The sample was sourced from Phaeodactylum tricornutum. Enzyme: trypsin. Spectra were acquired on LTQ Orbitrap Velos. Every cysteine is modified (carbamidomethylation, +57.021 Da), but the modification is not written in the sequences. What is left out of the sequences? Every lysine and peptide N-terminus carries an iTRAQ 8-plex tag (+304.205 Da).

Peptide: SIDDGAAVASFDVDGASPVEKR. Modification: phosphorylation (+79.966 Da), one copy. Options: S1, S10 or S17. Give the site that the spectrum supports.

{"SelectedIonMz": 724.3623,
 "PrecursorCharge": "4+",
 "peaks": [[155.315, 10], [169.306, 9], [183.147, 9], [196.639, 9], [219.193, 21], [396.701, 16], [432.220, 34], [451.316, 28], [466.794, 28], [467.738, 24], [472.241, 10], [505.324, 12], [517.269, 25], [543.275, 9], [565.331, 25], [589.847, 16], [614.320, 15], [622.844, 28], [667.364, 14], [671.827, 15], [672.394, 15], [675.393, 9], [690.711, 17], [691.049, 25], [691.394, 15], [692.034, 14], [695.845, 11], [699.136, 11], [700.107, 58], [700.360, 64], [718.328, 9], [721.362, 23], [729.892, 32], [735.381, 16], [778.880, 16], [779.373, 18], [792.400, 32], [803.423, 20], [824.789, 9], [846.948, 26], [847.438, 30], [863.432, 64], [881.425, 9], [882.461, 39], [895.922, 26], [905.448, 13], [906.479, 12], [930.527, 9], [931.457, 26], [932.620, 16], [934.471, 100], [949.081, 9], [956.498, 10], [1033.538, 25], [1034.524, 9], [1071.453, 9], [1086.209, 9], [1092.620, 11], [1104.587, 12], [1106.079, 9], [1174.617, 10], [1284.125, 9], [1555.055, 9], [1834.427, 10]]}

The assignment to S17 agrees with y8++ at 614.320, y10++ at 721.362 and y11++ at 778.880, while the assignment to S10 does not. Fits S17, not S1: b5 at 792.400, b6 at 863.432 and b7 at 934.471. SIDDGAAVASFDVDGAS[Phospho]PVEKR, with S17 as the site.

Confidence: 0.99
Ions assigned:
b7: 934.471
b6: 863.432
y14-H3PO4++: 882.461
b5: 792.400
y11-H3PO4++: 729.892
y9-H3PO4++: 622.844
y5++: 466.794
y14++: 931.457
y13-H3PO4++: 846.948
y13++: 895.922
b8: 1033.538
y8-H3PO4++: 565.331
y10++: 721.362
y12-H3PO4++: 803.423
b4: 735.381
y11++: 778.880
y8++: 614.320
y10-H3PO4++: 672.394
y9++: 671.827
a7: 906.479
b2: 505.324
b9: 1104.587